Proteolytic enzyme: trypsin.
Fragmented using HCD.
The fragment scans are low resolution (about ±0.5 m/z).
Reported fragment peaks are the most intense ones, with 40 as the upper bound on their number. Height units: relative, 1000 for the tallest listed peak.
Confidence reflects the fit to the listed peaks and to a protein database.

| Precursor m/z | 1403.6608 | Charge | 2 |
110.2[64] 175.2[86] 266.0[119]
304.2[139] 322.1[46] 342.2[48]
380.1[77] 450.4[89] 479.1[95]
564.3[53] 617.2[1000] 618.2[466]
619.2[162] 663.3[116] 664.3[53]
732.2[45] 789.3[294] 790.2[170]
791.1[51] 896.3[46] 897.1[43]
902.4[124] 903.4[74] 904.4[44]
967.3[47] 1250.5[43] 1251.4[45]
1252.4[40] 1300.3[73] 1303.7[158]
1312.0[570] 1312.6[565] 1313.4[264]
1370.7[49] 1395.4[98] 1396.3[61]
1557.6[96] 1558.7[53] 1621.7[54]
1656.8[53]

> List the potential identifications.
SPHQNVC[Carbamidomethyl]EQAVWALGNIIGDGPQC[Carbamidomethyl]R
Confidence: 99%

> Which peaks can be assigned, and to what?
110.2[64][imm H] 175.2[86][y1] 266.0[119][?]
304.2[139][b3-H2O] 322.1[46][b3] 342.2[48][?]
380.1[77][?] 450.4[89][b4] 479.1[95][?]
564.3[53][b5] 617.2[1000][y5] 618.2[466][y5 M+1]
619.2[162][?] 663.3[116][b6] 664.3[53][b6 M+1]
732.2[45][y6] 789.3[294][y7] 790.2[170][y7 M+1]
791.1[51][?] 896.3[46][b16 2+] 897.1[43][?]
902.4[124][y8] 903.4[74][y8 M+1] 904.4[44][?]
967.3[47][?] 1250.5[43][b11] 1251.4[45][?]
1252.4[40][?] 1300.3[73][?] 1303.7[158][?]
1312.0[570][y23 2+] 1312.6[565][?] 1313.4[264][?]
1370.7[49][y13] 1395.4[98][?] 1396.3[61][?]
1557.6[96][?] 1558.7[53][?] 1621.7[54][?]
1656.8[53][?]

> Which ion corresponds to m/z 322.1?
Ion b3 is the peak at m/z 322.1: the first 3 residues (SPH), charge 1+.

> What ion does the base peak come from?
m/z 617.2 corresponds to y5, i.e. the last 5 residues (GPQCR), charge 1+.